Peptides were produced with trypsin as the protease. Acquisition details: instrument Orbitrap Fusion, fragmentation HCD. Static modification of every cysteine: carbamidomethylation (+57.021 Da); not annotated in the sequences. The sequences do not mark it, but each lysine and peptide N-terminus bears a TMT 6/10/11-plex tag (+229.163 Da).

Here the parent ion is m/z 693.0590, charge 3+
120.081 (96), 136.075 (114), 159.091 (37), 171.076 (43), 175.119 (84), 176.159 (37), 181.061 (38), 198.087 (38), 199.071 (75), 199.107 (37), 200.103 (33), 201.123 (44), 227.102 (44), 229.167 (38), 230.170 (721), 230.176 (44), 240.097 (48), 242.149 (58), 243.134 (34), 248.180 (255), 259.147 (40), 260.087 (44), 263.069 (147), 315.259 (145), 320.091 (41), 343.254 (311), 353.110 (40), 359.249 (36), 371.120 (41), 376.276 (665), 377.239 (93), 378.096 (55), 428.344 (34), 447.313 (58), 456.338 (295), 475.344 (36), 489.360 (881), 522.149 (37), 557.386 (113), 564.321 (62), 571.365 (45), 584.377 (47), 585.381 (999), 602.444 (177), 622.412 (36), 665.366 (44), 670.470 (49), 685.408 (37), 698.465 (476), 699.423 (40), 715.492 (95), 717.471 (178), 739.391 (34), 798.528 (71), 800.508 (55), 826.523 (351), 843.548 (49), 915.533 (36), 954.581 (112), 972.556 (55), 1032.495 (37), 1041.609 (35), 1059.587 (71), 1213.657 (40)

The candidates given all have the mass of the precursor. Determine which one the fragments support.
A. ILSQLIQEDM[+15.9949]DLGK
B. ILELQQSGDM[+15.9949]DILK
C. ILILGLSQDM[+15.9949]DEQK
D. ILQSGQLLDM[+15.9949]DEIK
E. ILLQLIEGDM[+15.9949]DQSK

B, sequence ILELQQSGDM[+15.9949]DILK. Count of matched b and y ions: 3 for A, 12 for B, 3 for C, 4 for D and 3 for E.

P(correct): 0.99
Marked peaks:
376.276: y_1
489.360: y_2
602.444: y_3
717.471: y_4
343.254: b_1
456.338: b_2
585.381: b_3
698.465: b_4
826.523: b_5
954.581: b_6
1041.609: b_7
1213.657: b_9
359.249: y_1-NH3
800.508: y_5-CH4SO
915.533: y_6-CH4SO
972.556: y_7-CH4SO
1059.587: y_8-CH4SO
315.259: a_1
428.344: a_2
557.386: a_3
670.470: a_4
798.528: a_5
242.149: internal-LQ
243.134: internal-LE
260.087: internal-SGD
263.069: internal-DM[+15.9949]
320.091: internal-GDM[+15.9949]
378.096: internal-DM[+15.9949]D
230.170: intact tag